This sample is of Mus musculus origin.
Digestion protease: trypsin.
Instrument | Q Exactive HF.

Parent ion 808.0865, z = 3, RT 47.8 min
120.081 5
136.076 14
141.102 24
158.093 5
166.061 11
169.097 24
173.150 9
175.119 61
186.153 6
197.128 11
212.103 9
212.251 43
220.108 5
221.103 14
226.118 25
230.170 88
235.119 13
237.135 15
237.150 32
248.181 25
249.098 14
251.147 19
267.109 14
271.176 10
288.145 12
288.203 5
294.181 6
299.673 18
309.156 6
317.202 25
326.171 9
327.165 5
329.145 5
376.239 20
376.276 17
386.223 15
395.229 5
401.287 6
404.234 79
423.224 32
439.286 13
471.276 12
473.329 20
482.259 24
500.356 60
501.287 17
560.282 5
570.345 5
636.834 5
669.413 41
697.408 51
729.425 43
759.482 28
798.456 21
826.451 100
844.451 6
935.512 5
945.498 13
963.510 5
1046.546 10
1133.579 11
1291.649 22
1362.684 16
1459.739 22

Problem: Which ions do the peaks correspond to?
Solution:
175.119 → y1
288.203 → y2
401.287 → y3
500.356 → y4
729.425 → y6
844.451 → y7
945.498 → y8
1046.546 → y9
1133.579 → y10
1291.649 → y12
1362.684 → y13
1459.739 → y14
317.202 → b1
404.234 → b2
501.287 → b3
697.408 → b5
826.451 → b6
963.510 → b7
482.259 → b7++
158.093 → y1-NH3
271.176 → y2-NH3
386.223 → b2-H2O
376.239 → a2
669.413 → a5
798.456 → a6
935.512 → a7
141.102 → int PA-CO
169.097 → int PA
197.128 → int PV
226.118 → int PAG
235.119 → int HP
249.098 → int EH-H2O
267.109 → int EH
294.181 → int PPV
326.171 → int PVE
327.165 → int PAGT
329.145 → int NDV
423.224 → int PPVE
560.282 → int PPVEH
230.170 → whole tag

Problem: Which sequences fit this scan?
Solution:
#1 (tmt)-SSPPVEHPAGTSTTDNDVIIR (prob. 0.99)

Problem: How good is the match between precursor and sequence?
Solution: Taking 808.0852 as the calculated m/z, the error equals +1.6 ppm.

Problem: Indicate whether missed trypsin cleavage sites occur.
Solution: None.

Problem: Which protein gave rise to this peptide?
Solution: Ankycorbin (Rai14, Q9EP71), residues 413 to 433.